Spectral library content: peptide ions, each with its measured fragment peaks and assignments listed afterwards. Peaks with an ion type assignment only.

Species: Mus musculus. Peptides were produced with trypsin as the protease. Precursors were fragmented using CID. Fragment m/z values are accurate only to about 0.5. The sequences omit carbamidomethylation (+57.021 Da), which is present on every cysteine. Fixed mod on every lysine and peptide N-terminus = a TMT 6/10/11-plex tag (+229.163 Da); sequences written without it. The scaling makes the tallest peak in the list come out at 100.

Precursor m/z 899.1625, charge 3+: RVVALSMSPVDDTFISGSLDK
m=376.15;h=18 y1
m=377.12;h=3 y1 M+1
m=491.20;h=15 y2
m=492.20;h=2 y2 M+1
m=584.23;h=2 b3
m=604.21;h=11 y3
m=605.24;h=4 y3 M+1
m=635.35;h=4 b10^2
m=691.25;h=14 y4
m=692.66;h=36 b11^2
m=748.20;h=33 y5
m=749.24;h=15 y5 M+1
m=750.49;h=48 b12^2
m=768.27;h=6 b5
m=769.31;h=2 b5 M+1
m=801.01;h=28 b13^2
m=835.25;h=62 y6
m=836.25;h=27 y6 M+1
m=865.33;h=15 b14-H2O^2
m=874.61;h=86 b14^2
m=931.23;h=100 b15^2
m=948.22;h=22 y7
m=949.28;h=12 y7 M+1
m=965.72;h=21 b16-H2O^2 or b16-NH3^2
m=974.74;h=57 b16^2
m=1003.37;h=16 b17^2
m=1046.76;h=24 b18^2
m=1073.34;h=9 b8
m=1074.29;h=4 b8 M+1
m=1094.06;h=11 b19-H2O^2
m=1160.57;h=20 b20^2
m=1196.35;h=9 y9
m=1197.46;h=8 y9 M+1
m=1269.67;h=7 b10
m=1270.61;h=3 b10 M+1
m=1311.42;h=10 y10
m=1312.30;h=7 y10 M+1
Match probability: 0.99

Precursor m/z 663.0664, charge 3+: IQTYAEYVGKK
m=343.31;h=3 b1
m=376.27;h=5 y1
m=395.80;h=5 y3^2
m=445.28;h=4 y4^2
m=471.16;h=2 b2
m=526.84;h=14 y5^2
m=572.35;h=2 b3
m=591.26;h=2 y6^2
m=626.87;h=6 y7^2
m=627.86;h=100 b9^2
m=656.97;h=12 precursor-H2O^3
m=708.38;h=4 y8^2
m=735.30;h=2 b4
m=736.37;h=1 b4 M+1
m=758.95;h=5 y9^2
m=790.34;h=7 y3
m=806.47;h=9 b5 or b10^2
m=822.91;h=18 y10^2
m=935.36;h=8 b6
m=936.37;h=1 b6 M+1
Match probability: 0.99

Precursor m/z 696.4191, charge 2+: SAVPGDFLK
m=317.30;h=6 b1
m=360.26;h=2 a2
m=376.36;h=12 y1 or y4^2
m=388.31;h=25 b2
m=389.12;h=3 b2 M+1
m=459.24;h=15 a3
m=487.28;h=63 b3
m=488.16;h=5 b3 M+1
m=636.41;h=50 y3
m=687.49;h=33 precursor-H2O^2
m=733.43;h=2 y4-H2O
m=751.40;h=3 y4
m=756.31;h=37 b6
m=757.19;h=3 b6 M+1
m=791.43;h=5 y5-NH3
m=808.41;h=4 y5
m=905.56;h=100 y6
m=1004.50;h=8 y7
m=1016.59;h=8 b8
Match probability: 0.99

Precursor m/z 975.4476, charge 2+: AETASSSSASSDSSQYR
m=301.31;h=4 b1
m=402.27;h=3 a2
m=430.29;h=17 b2
m=431.15;h=2 b2 M+1
m=449.14;h=2 y3-NH3
m=466.24;h=2 y3
m=503.19;h=3 a3
m=531.27;h=13 b3
m=553.23;h=4 y4
m=574.33;h=4 a4
m=584.31;h=2 b4-H2O
m=602.34;h=16 b4
m=640.25;h=98 y5
m=641.29;h=9 y5 M+1
m=661.28;h=2 a5
m=671.19;h=3 b5-H2O
m=689.34;h=11 b5
m=690.43;h=2 b5 M+1
m=755.22;h=5 y6
m=758.23;h=5 b6-H2O
m=776.26;h=8 b6
m=842.30;h=5 y7
m=845.35;h=4 b7-H2O
m=863.43;h=10 b7
m=929.43;h=14 y8
m=932.31;h=7 b8-H2O
m=950.31;h=7 b8
m=951.49;h=5 b8 M+1
m=966.46;h=65 precursor-H2O^2
m=1000.37;h=9 y9
m=1003.35;h=7 b9-H2O
m=1021.49;h=13 b9
m=1087.35;h=10 y10
m=1088.32;h=1 y10 M+1
m=1108.62;h=11 b10
m=1174.40;h=12 y11
m=1195.39;h=4 b11
m=1196.32;h=1 b11 M+1
m=1261.73;h=16 y12
m=1310.72;h=100 b12
m=1348.66;h=29 y13
m=1397.48;h=4 b13
m=1398.33;h=1 b13 M+1
m=1419.50;h=14 y14
m=1420.69;h=3 y14 M+1
m=1484.59;h=3 b14
m=1502.54;h=3 y15-H2O
m=1520.61;h=25 y15
m=1521.63;h=4 y15 M+1
m=1612.67;h=6 b15
m=1649.52;h=11 y16
m=1650.70;h=4 y16 M+1
m=1775.63;h=8 b16
m=1776.64;h=3 b16 M+1
Match probability: 0.99

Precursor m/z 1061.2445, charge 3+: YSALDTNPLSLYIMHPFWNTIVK
m=376.22;h=19 y1
m=475.28;h=15 y2
m=546.00;h=16 b8^2
m=551.08;h=8 b3
m=602.89;h=24 b9^2
m=664.24;h=11 b4
m=685.63;h=13 y9^2
m=689.21;h=9 y4
m=694.08;h=98 b11-H2O^2
m=779.16;h=42 b5
m=780.27;h=14 b5 M+1
m=784.10;h=13 b12^2
m=803.29;h=11 y5
m=841.27;h=16 b13^2
m=975.10;h=53 b15^2
m=977.39;h=8 b7-NH3
m=994.22;h=46 b7
m=995.29;h=34 b7 M+1
m=1023.41;h=10 b16^2
m=1094.85;h=11 y16^2
m=1136.30;h=8 y7
m=1189.96;h=8 b18^2
m=1202.56;h=53 y18^2
m=1233.46;h=100 y8
m=1370.48;h=19 y9
m=1404.31;h=40 b11
m=1405.26;h=18 b11 M+1
m=1501.41;h=16 y10
m=1502.48;h=18 y10 M+1
m=1567.58;h=9 b12
m=1568.49;h=8 b12 M+1
Match probability: 0.99

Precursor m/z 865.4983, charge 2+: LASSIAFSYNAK
m=376.21;h=29 y1
m=501.22;h=25 b3
m=561.25;h=41 y3
m=588.27;h=47 b4
m=684.33;h=16 b5-NH3
m=701.37;h=48 b5
m=724.34;h=29 y4
m=772.33;h=100 b6
m=773.40;h=63 b6 M+1
m=811.29;h=57 y5
m=919.42;h=49 b7
m=920.26;h=35 b7 M+1
m=958.34;h=55 y6
m=988.43;h=40 b8-H2O
m=989.39;h=19 b8-H2O M+1
m=1006.43;h=24 b8
m=1029.45;h=66 y7
m=1316.61;h=19 y10
Match probability: 0.99